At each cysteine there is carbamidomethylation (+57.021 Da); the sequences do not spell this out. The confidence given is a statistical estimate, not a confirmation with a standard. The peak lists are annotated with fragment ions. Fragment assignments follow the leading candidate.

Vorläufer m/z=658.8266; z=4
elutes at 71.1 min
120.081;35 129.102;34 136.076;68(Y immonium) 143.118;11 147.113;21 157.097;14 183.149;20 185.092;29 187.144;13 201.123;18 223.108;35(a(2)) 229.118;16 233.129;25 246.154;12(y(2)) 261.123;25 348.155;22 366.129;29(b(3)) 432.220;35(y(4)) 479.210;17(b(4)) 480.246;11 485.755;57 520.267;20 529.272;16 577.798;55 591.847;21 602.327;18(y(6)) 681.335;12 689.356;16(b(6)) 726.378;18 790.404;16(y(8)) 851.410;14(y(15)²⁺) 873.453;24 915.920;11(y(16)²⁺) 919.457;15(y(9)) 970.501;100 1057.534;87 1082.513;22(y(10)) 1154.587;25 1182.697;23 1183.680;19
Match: SYDLLPIENDVYKYETSGIGEAR
Match confidence: 0.99
PTMs: none
Theoretical neutral mass: 2631.2704 Da
Mass error: +2.6 ppm
Explained intensity: 29%
Protein: Syntaxin-binding protein 1 (STXBP1, P61764)
Protein positions: 253-275
Organism: Homo sapiens
Measured neutral mass: 2631.277 Da
Termini: one end was not made by the enzyme

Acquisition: Species listed for the study: Homo sapiens and Mus musculus. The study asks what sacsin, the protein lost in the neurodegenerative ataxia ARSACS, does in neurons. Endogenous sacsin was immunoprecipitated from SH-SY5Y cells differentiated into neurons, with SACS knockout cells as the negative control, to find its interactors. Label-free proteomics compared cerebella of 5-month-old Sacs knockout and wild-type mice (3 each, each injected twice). Cleaved with trypsin. Frag. method: HCD.